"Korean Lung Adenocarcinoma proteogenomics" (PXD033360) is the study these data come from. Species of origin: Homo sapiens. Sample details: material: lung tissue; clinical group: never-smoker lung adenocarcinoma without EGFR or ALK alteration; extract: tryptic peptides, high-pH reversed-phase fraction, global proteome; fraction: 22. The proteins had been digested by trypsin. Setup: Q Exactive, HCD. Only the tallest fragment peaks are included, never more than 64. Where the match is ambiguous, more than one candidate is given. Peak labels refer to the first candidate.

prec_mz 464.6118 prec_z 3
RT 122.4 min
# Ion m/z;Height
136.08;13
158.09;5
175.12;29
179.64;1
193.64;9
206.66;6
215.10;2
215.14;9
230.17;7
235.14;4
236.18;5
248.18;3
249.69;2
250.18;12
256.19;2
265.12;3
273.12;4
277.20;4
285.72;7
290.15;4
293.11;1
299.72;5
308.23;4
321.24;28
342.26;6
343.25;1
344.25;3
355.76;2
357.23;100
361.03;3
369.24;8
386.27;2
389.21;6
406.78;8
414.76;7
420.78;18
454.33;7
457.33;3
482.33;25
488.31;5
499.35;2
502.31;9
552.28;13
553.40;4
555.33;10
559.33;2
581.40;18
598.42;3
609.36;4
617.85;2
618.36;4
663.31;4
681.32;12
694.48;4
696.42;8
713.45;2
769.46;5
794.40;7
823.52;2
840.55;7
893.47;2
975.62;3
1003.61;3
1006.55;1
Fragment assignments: {"175.12": "y1", "290.15": "y2", "389.21": "y3", "552.28": "y4", "681.32": "y5", "794.40": "y6", "893.47": "y7", "1006.55": "y8", "386.27": "b1", "193.64": "b1²⁺", "499.35": "b2", "250.18": "b2²⁺", "598.42": "b3", "299.72": "b3²⁺", "840.55": "b5", "420.78": "b5²⁺", "1003.61": "b6", "502.31": "b6²⁺", "609.36": "b8²⁺", "158.09": "y1-NH3", "273.12": "y2-NH3", "663.31": "y5-H2O", "482.33": "b2-NH3", "581.40": "b3-NH3", "694.48": "b4-NH3", "823.52": "b5-NH3", "975.62": "a6", "215.10": "internal VD", "265.12": "internal EY-CO", "293.11": "internal EY", "136.08": "Imm-Y", "230.17": "cleaved tag"}
Likeliest peptide: [TMT6plex]-RIVIEYVDR (confidence 99%)
Modifications: a TMT 6/10/11-plex tag on the N-terminus | Calculated mass: 1390.8135 Da | Precursor error: +0.0 ppm | Intensity explained: 47% | Bond coverage: 8 of 8 | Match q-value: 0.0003 | Residues whose order the peaks leave open: none